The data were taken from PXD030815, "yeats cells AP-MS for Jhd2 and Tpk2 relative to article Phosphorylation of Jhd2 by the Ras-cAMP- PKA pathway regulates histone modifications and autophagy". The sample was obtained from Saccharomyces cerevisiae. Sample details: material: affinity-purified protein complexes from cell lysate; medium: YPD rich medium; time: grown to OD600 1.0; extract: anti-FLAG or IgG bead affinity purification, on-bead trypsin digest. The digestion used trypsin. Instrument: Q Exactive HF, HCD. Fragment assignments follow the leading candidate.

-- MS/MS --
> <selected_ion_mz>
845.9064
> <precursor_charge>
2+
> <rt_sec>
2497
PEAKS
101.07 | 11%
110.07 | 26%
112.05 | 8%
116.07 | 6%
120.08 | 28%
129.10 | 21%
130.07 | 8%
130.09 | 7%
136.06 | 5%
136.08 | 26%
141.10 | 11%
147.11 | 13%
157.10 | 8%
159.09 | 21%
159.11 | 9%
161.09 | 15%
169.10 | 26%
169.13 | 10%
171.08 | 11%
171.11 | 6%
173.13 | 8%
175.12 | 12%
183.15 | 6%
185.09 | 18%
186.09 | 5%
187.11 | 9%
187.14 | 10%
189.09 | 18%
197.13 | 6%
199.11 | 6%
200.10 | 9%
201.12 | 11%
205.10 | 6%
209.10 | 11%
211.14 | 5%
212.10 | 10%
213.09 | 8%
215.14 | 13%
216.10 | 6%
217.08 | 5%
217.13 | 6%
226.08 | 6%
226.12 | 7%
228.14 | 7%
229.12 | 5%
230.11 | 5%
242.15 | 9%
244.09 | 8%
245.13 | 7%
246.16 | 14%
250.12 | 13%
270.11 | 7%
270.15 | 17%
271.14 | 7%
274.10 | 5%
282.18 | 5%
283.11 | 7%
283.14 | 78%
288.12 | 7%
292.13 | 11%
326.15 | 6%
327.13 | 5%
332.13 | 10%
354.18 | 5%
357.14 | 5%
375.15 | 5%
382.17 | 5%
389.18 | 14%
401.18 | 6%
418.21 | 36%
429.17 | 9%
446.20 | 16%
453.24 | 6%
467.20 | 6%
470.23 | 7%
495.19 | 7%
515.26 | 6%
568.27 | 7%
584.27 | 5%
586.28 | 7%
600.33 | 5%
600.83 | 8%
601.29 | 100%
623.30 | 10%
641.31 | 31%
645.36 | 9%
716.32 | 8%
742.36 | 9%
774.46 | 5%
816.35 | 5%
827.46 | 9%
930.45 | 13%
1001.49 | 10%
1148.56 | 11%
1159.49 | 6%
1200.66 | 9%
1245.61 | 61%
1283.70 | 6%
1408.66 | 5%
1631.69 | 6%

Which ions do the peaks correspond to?
175.12 is y1 +R, 246.16 is y2 +A, 601.29 is y5 +PEE, 716.32 is y6 +D, 930.45 is y8 +TI, 1001.49 is y9 +A, 1148.56 is y10 +F, 1245.61 is y11 +P, 169.10 is b2 +PA, 283.14 is b3 +N, 446.20 is b4 +Y, 584.27 is y5-NH3, 429.17 is b4-NH3, 141.10 is a2, 418.21 is a4, 120.08 is imm F, 136.08 is imm Y

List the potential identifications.
PANYPFATIDPEEAR (0.99)

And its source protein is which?
Obg-like ATPase 1 (OLA1, P38219), residues 48 to 62.

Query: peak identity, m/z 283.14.
Assignment for m/z 283.14: b3, i.e. the first 3 residues (PAN), charge 1+.

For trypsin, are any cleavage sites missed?
Missed cleavages: none.

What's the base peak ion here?
m/z 601.29 is identified as y5, representing the last 5 residues (PEEAR), charge 1+.